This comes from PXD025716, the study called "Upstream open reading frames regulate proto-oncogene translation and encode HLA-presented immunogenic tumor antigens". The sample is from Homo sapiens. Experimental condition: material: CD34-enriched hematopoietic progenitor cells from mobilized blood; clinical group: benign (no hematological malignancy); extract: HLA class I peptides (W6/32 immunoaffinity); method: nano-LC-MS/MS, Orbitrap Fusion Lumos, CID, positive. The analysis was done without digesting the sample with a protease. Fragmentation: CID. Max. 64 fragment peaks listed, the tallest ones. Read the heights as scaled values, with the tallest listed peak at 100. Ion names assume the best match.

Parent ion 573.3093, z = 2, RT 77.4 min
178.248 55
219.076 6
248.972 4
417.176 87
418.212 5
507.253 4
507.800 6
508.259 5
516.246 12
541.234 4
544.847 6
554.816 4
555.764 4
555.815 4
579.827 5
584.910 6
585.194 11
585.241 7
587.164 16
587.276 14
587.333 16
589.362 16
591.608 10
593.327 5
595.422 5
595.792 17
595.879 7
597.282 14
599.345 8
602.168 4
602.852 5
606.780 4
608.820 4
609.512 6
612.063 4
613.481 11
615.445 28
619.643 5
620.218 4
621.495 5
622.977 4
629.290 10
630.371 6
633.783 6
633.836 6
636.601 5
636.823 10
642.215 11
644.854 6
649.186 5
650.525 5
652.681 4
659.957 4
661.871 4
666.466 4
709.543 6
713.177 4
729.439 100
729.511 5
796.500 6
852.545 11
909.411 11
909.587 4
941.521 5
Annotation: y3 +PDW (417.176) | y4 +V (516.246) | b5 (630.371) | b6 +V (729.439) | b8 +PD (941.521)
Shortlist:
1. RVVFQVPDW, probability 90%
Modifications: none; Elemental formula: C55H80N14O13; Calculated monoisotopic mass: 1144.6029 Da; Precursor mass error: +1.0 ppm; Intensity explained: 31%; Cleavages seen: 3 of 8; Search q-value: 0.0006; From protein: Sorting nexin-14 (SNX14, Q9Y5W7); Species: Homo sapiens; Neutral mass: 1144.604 Da; Order not fixed by the main ion series: R1-Q5, P7-D8